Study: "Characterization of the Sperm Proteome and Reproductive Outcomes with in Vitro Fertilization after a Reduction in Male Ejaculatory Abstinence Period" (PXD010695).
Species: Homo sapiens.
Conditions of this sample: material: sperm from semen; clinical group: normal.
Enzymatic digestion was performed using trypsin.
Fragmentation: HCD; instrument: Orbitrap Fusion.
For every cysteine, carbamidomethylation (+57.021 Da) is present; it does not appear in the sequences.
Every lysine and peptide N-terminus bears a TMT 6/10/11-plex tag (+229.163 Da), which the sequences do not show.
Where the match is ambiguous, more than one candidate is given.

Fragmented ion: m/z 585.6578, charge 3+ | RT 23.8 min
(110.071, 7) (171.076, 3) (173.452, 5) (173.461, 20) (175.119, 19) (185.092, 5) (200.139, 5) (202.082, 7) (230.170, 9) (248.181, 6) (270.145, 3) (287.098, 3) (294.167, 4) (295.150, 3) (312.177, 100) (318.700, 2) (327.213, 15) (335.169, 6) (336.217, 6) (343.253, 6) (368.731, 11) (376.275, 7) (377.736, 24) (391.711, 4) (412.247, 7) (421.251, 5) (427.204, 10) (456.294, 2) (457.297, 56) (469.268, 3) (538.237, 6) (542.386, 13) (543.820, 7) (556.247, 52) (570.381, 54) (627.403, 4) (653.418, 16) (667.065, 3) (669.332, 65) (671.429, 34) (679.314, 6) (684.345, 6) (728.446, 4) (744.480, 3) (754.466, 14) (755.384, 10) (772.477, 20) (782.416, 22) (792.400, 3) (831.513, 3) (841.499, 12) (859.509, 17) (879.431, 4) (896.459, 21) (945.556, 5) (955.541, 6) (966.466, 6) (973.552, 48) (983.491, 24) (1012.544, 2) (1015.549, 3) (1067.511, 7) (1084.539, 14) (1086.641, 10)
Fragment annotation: 175.119 is y1, 312.177 is y2, 427.204 is y3, 556.247 is y4, 669.332 is y5, 335.169 is y5++, 782.416 is y6, 391.711 is y6++, 896.459 is y7, 983.491 is y8, 1084.539 is y9, 343.253 is b1, 457.297 is b2, 570.381 is b3, 671.429 is b4, 772.477 is b5, 859.509 is b6, 973.552 is b7, 1086.641 is b8, 294.167 is y2-H2O, 295.150 is y2-NH3, 538.237 is y4-H2O, 879.431 is y7-NH3, 966.466 is y8-NH3, 1067.511 is y9-NH3, 653.418 is b4-H2O, 754.466 is b5-H2O, 841.499 is b6-H2O, 955.541 is b7-H2O, 542.386 is a3, 744.480 is a5, 831.513 is a6, 945.556 is a7, 202.082 is internal SN, 110.071 is immonium H, 230.170 is cleaved tag
Putative peptide: LNITTSNLIEDHR
Confidence: confident
Modified residues: only the fixed ones
Formula: C72[13C]4H128N21[15N]O25
Explained intensity: 80%
Backbone bonds with an ion: 12 of 12
Protein match: Glutamine-rich protein 2 (QRICH2, Q9H0J4)
Protein positions: 1277-1289
Species: Homo sapiens
Observed mass: 1753.952 Da
Residues whose order the peaks leave open: none